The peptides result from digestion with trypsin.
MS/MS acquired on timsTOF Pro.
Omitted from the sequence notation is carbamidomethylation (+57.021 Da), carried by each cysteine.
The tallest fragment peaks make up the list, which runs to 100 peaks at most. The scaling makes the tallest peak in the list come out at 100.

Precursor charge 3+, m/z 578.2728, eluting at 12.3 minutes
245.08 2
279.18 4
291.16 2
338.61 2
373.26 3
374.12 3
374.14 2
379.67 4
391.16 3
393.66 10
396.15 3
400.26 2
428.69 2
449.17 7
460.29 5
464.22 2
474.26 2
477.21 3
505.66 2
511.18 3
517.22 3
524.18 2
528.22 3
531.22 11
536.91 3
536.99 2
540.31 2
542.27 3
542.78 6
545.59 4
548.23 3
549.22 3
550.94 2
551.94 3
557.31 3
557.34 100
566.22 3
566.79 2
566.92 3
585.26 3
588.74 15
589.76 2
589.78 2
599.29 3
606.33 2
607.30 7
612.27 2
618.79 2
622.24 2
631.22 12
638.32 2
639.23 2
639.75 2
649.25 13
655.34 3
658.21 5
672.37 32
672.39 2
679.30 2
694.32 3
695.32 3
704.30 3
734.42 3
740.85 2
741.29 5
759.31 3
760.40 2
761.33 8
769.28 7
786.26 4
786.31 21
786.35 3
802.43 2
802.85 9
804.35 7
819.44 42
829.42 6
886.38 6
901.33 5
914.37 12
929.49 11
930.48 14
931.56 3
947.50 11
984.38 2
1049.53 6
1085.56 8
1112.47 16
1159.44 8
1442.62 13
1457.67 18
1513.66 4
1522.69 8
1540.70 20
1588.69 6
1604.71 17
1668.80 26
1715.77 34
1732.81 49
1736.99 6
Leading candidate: KM[Oxidation]DEEHQFDPSVVR (almost certain)
Chemical formula: C73H113N21O26S
Calculated mass: 1731.7886 Da
Intensity explained: 61%
Bond coverage: 10 of 13
Measured neutral mass: 1731.797 Da
Fragment matches: 557.34 is y5, 1732.81 is precursor, 819.44 is y7, 672.37 is y6, 786.31 is b6, 1540.70 is y13-CH4SO, 1457.67 is y12, 1604.71 is y13, 1112.47 is b9-CH4SO, 588.74 is b9++, 649.25 is b5, 914.37 is b7, 929.49 is y8-H2O, 947.50 is y8, 531.22 is b8++, 393.66 is b6++, 802.85 is y13++, 1159.44 is b9-NH3, 449.17 is b7-NH3++, 769.28 is b6-NH3, 607.30 is y10++, 542.78 is y9++, 886.38 is a7, 460.29 is y4, 279.18 is y5++, 396.15 is int. EEH, 655.34 is y6-NH3, 528.22 is int. HQFD, 373.26 is y3, 374.12 is int. DEE, 374.14 is b3-NH3